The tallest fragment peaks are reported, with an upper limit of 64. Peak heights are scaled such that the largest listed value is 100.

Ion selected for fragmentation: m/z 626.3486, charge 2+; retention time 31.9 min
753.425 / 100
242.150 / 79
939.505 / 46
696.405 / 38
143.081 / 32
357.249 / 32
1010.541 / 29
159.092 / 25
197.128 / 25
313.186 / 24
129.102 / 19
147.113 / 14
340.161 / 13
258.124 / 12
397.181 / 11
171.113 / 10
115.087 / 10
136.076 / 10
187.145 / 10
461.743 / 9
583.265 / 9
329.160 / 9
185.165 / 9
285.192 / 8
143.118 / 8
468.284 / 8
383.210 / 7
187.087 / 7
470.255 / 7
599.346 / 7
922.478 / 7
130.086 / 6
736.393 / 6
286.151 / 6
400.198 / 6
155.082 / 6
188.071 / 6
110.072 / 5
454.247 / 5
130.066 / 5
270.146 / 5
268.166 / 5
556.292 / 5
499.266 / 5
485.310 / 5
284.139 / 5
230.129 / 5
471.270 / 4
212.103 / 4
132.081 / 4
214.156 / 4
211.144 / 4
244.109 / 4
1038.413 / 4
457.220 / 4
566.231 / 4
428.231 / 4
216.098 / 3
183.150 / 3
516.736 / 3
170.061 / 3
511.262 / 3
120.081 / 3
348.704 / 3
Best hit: AAVAWGPNQPLK
How sure: confident
Mods: none; Elemental formula: C58H90N16O15; Theoretical neutral mass: 1250.6772 Da; Intensity explained: 79%; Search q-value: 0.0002; Observed mass: 1250.683 Da; Order not shown by the fragments: P10-L11
Identified fragments: y1 147.113; y3 357.249; y4 485.310; y5 599.346; y6 696.405; y6++ 348.704; y7 753.425; y8 939.505; y8++ 470.255; y9 1010.541; b2 143.081; b3 242.150; b4 313.186; b5 499.266; b6 556.292; y1-H2O 129.102; y1-NH3 130.086; y4-NH3 468.284; y7-NH3 736.393; y8-NH3 922.478; y8-NH3++ 461.743; a2 115.087; a3 214.156; a4 285.192; a5 471.270; internal AV-CO 143.118; internal GP 155.082; internal AV 171.113; internal PL-CO 183.150; internal PL 211.144; internal PN 212.103; internal AW-CO 230.129; internal WG 244.109; internal AW 258.124; internal PNQ 340.161; internal GPNQ 397.181; internal AVAW 428.231; imm. W 159.092

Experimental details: Peptides were produced with trypsin as the protease. Instrument and fragmentation method: Q Exactive, HCD.